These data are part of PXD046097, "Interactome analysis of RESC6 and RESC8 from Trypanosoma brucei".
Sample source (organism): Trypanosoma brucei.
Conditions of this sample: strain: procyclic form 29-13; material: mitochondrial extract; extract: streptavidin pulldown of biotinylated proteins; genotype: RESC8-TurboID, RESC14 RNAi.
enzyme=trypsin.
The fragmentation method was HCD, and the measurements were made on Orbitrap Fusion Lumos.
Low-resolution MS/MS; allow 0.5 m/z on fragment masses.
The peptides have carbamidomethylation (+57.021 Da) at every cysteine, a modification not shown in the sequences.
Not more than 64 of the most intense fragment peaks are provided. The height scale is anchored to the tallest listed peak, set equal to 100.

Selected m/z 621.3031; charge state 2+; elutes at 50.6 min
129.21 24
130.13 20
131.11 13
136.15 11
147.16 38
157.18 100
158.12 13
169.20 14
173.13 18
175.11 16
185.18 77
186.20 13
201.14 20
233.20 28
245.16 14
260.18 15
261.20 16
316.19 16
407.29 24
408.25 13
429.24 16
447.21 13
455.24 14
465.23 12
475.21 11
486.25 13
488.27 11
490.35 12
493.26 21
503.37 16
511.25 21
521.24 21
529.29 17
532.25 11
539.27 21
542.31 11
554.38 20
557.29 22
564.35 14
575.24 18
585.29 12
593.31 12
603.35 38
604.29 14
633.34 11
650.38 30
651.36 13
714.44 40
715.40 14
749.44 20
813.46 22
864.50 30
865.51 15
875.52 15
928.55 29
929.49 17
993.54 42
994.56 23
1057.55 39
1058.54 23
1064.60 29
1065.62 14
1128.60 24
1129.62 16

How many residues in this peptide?
Peptide length = 10 residues.

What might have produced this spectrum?
LAEDVCM(+15.99)FLK
Conf.: secure, 99%

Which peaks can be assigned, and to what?
129.21 is y1-H2O; 147.16 is y1; 157.18 is a2; 185.18 is b2; 260.18 is y2; 407.29 is y3; 429.24 is b4; 529.29 is y8²⁺; 554.38 is y4; 714.44 is y5; 715.40 is y5 isotope; 813.46 is y6; 928.55 is y7; 929.49 is y7 isotope; 1057.55 is y8; 1058.54 is y8 isotope; 1128.60 is y9; 1129.62 is y9 isotope

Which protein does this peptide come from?
LysM domain-containing protein (Tb05.45E22.300, Q57Z45), residues 260 to 269.

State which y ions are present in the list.
y1, y2, y3, y4, y5, y6, y7, y8 and y9.

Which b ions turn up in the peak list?
b2 and b4.

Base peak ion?
The peak at m/z 157.18 belongs to a2, i.e. the first 2 residues (LA), charge 1+, minus CO.